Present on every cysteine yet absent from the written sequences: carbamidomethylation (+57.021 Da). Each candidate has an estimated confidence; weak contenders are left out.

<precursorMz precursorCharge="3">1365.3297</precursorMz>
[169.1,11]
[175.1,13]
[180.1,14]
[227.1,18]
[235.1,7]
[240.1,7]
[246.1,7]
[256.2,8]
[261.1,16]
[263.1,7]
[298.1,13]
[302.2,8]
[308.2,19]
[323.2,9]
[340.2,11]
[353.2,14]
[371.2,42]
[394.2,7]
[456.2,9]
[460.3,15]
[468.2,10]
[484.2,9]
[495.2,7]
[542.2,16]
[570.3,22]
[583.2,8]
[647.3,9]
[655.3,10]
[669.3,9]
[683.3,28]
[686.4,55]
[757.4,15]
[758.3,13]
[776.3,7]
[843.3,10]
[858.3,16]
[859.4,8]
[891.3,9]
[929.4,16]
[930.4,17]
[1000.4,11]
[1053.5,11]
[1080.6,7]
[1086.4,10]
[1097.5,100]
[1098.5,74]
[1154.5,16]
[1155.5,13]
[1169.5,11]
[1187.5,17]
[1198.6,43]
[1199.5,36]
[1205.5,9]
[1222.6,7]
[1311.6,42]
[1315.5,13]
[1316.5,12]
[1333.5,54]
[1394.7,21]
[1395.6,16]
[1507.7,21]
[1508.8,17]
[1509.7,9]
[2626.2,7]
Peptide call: YVIGHLCSSSTQPASDIYEDEGILM(+15.99)ITPAATAPELTAR
ID confidence: probable, 90%
Mods: oxidation on M25; Calculated mass: 4092.9660 Da; Precursor error: +0.3 ppm; Bonds covered: 17 of 37; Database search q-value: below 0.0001; Order not shown by the fragments: Y1-V2, I3-H5, S9-Q12, P13-M25, P33-E34, L35-T36
Fragment annotation:
175.1	y1
235.1	a2
246.1	y2
263.1	b2
460.3	y4
542.2	a5
570.3	b5
655.3	a6
669.3	y6-NH3
683.3	b6
686.4	y6
757.4	y7
843.3	b7
858.3	y8
859.4	y8 M+1
929.4	y9
930.4	b8
1000.4	y10
1080.6	y11-NH3
1086.4	b10-H2O
1097.5	y11
1098.5	y11 M+1
1187.5	b11-H2O
1198.6	y12
1199.5	y12 M+1
1205.5	b11 or b22++
1311.6	y13
1315.5	b12-H2O
1333.5	b12

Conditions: Sample organism: Escherichia coli. Sample conditions: material: cells. Protease: trypsin. The instrument used was Orbitrap Fusion Lumos. Expect fragment mass errors of up to 0.5 m/z.